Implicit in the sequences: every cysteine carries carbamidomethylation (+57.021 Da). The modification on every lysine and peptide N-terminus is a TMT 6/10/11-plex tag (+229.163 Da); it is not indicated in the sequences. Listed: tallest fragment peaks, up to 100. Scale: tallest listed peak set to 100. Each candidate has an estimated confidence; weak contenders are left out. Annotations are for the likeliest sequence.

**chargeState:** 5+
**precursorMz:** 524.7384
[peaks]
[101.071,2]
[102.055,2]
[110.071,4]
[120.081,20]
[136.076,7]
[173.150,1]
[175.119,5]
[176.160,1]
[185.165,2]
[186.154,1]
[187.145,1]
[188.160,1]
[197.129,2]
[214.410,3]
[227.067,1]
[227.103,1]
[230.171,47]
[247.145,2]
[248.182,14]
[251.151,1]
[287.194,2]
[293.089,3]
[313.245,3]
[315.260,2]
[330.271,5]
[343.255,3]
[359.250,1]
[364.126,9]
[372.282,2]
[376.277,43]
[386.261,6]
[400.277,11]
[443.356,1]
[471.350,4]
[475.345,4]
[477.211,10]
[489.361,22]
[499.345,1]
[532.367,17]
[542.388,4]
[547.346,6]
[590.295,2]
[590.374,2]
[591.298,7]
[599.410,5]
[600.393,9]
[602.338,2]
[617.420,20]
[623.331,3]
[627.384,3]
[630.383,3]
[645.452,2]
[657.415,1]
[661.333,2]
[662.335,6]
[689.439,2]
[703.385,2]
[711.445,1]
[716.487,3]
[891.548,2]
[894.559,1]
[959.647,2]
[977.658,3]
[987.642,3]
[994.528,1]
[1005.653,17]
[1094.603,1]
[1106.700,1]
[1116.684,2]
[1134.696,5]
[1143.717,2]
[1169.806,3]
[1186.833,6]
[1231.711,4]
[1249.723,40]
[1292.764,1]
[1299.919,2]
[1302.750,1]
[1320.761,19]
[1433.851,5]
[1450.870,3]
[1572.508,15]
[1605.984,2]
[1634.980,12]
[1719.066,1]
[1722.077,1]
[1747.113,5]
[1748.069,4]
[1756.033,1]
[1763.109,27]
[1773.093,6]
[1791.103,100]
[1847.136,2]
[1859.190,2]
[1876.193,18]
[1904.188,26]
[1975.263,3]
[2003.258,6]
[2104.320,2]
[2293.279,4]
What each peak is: 1791.103 b10, 230.171 whole tag, 376.277 y1, 1249.723 b7, 1763.109 a10, 1904.188 b11, 489.361 y2, 120.081 imm(F), 617.420 y3, 1320.761 b8, 1876.193 a11, 1005.653 b5, 400.277 b2, 600.393 y3-NH3, 2003.258 b12, 1773.093 b10-H2O, 1186.833 y6, 547.346 b3, 599.410 y3-H2O, 1134.696 b6, 1433.851 b9, 1231.711 b7-H2O, 471.350 y2-H2O, 542.388 internal-ALK, 1169.806 y6-NH3, 987.642 b5-H2O, 1975.263 a12, 630.383 b4-H2O, 977.658 a5, 716.487 y4, 372.282 a2, 602.338 internal-KED, 287.194 b1, 1299.919 y7, 1116.684 b6-H2O, 101.071 imm(Q), 102.055 imm(E), 703.385 internal-TKED, 1106.700 a6, 1302.750 b8-H2O, 657.415 internal-DALK, 359.250 y1-NH3, 1292.764 a8
Candidate sequences: {"GIFTKEDALKLVQLK": "99%"}
Modifications: only the fixed ones; Formula: C111[13C]16H215N23[15N]4O30; Precursor error: +0.4 ppm; Share of listed intensity explained: 71%; Backbone bonds with an ion: 13 of 14; Source protein: Pyruvate dehydrogenase protein X component, mitochondrial (PDHX, O00330); Protein's organism: Homo sapiens; Residues whose order the peaks leave open: T4-K5

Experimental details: Derived from Homo sapiens. Sample conditions: strain: iPSC line with NKX2-1 GFP and SFTPC tdTomato reporters; material: iPSC-derived alveolar epithelial type 2 cells; genotype: doxycycline-inducible KRAS G12D in AAVS1; extract: whole proteome; tmt mix: doxycycline vs vehicle. The protein sample was treated with trypsin for digestion. What were the spectra measured on? Q Exactive HF-X. Multiply charged fragments may be listed at their singly charged m/z, since the data were charge-deconvoluted.